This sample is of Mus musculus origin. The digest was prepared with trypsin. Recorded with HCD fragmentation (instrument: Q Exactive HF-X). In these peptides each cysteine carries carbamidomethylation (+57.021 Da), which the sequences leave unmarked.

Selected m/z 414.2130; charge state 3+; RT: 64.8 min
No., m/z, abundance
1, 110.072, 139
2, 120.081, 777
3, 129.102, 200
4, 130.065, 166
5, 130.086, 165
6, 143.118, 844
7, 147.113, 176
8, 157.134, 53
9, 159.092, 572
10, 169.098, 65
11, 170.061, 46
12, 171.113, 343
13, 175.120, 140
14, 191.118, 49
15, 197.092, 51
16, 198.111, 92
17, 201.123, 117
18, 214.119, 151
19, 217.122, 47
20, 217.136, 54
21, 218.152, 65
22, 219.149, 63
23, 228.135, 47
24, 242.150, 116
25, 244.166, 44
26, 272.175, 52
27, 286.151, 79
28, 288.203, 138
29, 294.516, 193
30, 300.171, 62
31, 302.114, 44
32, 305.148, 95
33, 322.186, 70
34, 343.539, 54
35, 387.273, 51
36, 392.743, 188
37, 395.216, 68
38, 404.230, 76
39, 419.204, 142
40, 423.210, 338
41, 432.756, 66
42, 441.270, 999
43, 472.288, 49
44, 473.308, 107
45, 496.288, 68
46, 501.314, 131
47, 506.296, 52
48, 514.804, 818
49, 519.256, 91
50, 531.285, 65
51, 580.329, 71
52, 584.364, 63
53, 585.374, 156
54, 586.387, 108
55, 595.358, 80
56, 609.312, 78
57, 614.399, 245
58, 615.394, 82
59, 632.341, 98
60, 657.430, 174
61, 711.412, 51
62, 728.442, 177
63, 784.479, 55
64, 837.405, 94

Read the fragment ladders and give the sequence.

Precursor neutral mass is 1239.617 Da (m/z 414.2130, charge state 3+).

y ladder from the C-terminus, baseline water + proton = 19.018:
y1 147.113: +128.095 = K
y2 218.152: +71.039 = A
y3 404.230: +186.078 = W
y4 519.256: +115.026 = D
y5 632.341: +113.085 = L/I
MH+ minus the last y ion: 608.28 = a stretch that the mass alone does not identify

The b ions, taken from the N-terminus, build up from a proton (1.007):
b2 286.151: +285.144 = a gap (could be E + R, or V + W, in either order)
b3 423.210: +137.059 = H
b? 837.405: +414.195 = a stretch that the mass alone does not identify
What is left from the last b ion to MH+ less water: 385.21 = a stretch that the mass alone does not identify

From b 423.210, y 632.341 and the neutral mass: 186.08 = W

These steps get as far as {285.144}HWLDWAK, leaving the gaps open. Each L may be isoleucine.

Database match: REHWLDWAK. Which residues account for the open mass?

RE weighs 285.144, for the gap of 285.144.
Calculated mass 1239.615 Da; observed 1239.617 Da.

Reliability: very high
Fragment ions:
  110.072 Imm-H
  129.102 y1-H2O
  130.086 y1-NH3
  147.113 y1
  159.092 Imm-W
  201.123 y2-NH3
  218.152 y2
  286.151 b2
  305.148 b4^2+
  395.216 a3
  404.230 y3
  419.204 b6^2+
  423.210 b3
  519.256 y4
  632.341 y5
  837.405 b6